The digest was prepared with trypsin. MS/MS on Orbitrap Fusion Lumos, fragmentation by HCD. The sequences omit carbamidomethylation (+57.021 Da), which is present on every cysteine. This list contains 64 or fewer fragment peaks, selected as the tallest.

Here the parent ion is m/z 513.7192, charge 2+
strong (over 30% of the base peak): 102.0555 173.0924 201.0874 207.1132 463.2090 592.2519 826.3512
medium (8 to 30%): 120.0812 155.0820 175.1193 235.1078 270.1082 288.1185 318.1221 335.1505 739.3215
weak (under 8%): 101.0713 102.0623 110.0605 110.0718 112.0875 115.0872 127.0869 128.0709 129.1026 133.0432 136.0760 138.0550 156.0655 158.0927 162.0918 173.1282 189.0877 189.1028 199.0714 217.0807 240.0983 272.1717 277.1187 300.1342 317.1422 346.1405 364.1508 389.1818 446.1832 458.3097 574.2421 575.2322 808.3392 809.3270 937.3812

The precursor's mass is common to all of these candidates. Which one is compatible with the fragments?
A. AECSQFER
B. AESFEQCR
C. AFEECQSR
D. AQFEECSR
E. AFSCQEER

The answer is AESFEQCR, option B. Matches (b and y ions) = 3 for A, 8 for B, 2 for C, 1 for D and 2 for E.

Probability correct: 99%
Annotation: {"y1": 175.1193, "y2": 335.1505, "y3": 463.2090, "y4": 592.2519, "y5": 739.3215, "y6": 826.3512, "b2": 201.0874, "b3": 288.1185, "y1-NH3": 158.0927, "y2-H2O": 317.1422, "y2-NH3": 318.1221, "y3-NH3": 446.1832, "y4-H2O": 574.2421, "y6-H2O": 808.3392, "y6-NH3": 809.3270, "y7-H2O": 937.3812, "b3-H2O": 270.1082, "a2": 173.0924, "int(ES-CO)": 189.0877, "int(ES-H2O)": 199.0714, "int(SF-CO)": 207.1132, "int(ES)": 217.0807, "int(SF)": 235.1078, "int(FE)": 277.1187, "int(ESF-H2O)": 346.1405, "int(ESF)": 364.1508, "imm(Q)": 101.0713, "imm(E)": 102.0555, "imm(R-NH3)": 112.0875, "imm(F)": 120.0812, "imm(C(cam))": 133.0432}